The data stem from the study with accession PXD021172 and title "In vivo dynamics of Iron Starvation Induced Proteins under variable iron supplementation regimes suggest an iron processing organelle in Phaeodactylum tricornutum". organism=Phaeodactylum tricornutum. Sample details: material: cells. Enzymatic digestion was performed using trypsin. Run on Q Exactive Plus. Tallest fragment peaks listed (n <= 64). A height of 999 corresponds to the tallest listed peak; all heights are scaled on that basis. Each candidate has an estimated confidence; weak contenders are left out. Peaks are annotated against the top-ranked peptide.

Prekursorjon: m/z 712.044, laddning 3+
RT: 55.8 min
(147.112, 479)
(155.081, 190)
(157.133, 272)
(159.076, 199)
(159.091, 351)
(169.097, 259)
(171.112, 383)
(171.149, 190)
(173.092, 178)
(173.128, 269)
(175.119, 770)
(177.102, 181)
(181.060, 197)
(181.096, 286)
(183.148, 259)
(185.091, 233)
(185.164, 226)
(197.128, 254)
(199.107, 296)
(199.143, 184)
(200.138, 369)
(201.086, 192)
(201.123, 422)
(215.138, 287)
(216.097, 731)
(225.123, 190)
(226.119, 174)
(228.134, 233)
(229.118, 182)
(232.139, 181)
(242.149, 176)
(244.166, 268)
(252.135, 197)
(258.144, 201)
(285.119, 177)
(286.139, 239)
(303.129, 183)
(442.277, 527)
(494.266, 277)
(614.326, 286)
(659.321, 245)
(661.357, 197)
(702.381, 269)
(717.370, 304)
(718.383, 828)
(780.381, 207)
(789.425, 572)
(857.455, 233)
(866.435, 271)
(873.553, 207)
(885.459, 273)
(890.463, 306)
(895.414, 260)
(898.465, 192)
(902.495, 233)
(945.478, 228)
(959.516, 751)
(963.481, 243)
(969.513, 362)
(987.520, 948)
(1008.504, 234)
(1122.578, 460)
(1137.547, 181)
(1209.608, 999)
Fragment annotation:
y1+: 175.119
y2+: 232.139
y7+: 661.357
y8+: 718.383
y9+: 789.425
y10+: 890.463
y11+: 987.520
y11++: 494.266
b10+: 963.481
y11-H2O+: 969.513
b2-H2O+: 185.091
b3-H2O+: 286.139
b10-H2O+: 945.478
internal VAG: 228.134
internal GAL: 242.149
Candidates:
  TTTIGM[Oxidation]LTGALAPTAGSATVAGR (0.90)
PTMs: oxidation on M6
Molecular formula: C89H156N26O32S
Theoretical neutral mass: 2133.1100 Da
Share of listed intensity explained: 29%
Cleavages seen: 8 of 22
Taxon: Phaeodactylum tricornutum
Neutral mass: 2133.110 Da
Likely also present: SQSYGSIDELLGR (2+), giving b2+ 216.097, b3+ 303.129, y6+ 702.381, y8+ 902.495, y9+ 959.516, y10+ 1122.578, y11+ 1209.608